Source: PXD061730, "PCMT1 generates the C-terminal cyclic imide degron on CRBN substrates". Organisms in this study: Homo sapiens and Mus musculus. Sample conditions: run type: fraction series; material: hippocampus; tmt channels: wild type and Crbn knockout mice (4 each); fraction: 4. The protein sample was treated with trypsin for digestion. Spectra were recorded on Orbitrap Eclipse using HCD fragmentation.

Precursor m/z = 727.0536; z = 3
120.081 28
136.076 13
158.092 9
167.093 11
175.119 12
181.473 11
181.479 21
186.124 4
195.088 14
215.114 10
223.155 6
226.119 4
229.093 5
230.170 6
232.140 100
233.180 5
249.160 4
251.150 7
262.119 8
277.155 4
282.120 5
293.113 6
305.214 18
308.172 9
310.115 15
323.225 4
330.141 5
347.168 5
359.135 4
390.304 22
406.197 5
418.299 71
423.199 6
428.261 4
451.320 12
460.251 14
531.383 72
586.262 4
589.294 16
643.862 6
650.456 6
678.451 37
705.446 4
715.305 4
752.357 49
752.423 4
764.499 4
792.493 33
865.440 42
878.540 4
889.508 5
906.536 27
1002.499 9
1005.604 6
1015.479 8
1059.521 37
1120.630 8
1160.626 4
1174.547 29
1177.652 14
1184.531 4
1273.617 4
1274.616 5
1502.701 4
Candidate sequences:
1. (+304.21)-ILFNNVDGHLYELDGR, 99%
Mods: a TMTpro tag on the N-terminus | Calculated monoisotopic mass: 2178.1394 Da | Share of listed intensity explained: 87% | Bond coverage: 15 of 15 | Order taken from the database: none
Peak annotations: {"imm(F)": 120.081, "imm(Y)": 136.076, "y1-NH3": 158.092, "GH-CO internal": 167.093, "y1": 175.119, "GH internal": 195.088, "y2-NH3": 215.114, "HL-CO internal": 223.155, "NN internal": 229.093, "y2": 232.140, "LY-CO internal": 249.160, "HL internal": 251.150, "FN internal": 262.119, "LY internal": 277.155, "YE internal": 293.113, "cleaved tag": 305.214, "GHL internal": 308.172, "DGH internal": 310.115, "y3-NH3": 330.141, "y3": 347.168, "a1": 390.304, "LYE internal": 406.197, "b1": 418.299, "DGHL internal": 423.199, "y4": 460.251, "b2": 531.383, "y5": 589.294, "a3": 650.456, "b3": 678.451, "y6": 752.357, "a4": 764.499, "b4": 792.493, "y7": 865.440, "a5": 878.540, "b5-NH3": 889.508, "b5": 906.536, "y8": 1002.499, "b6": 1005.604, "y9": 1059.521, "b7": 1120.630, "b8-NH3": 1160.626, "y10": 1174.547, "b8": 1177.652, "y11": 1273.617, "y11 13C": 1274.616}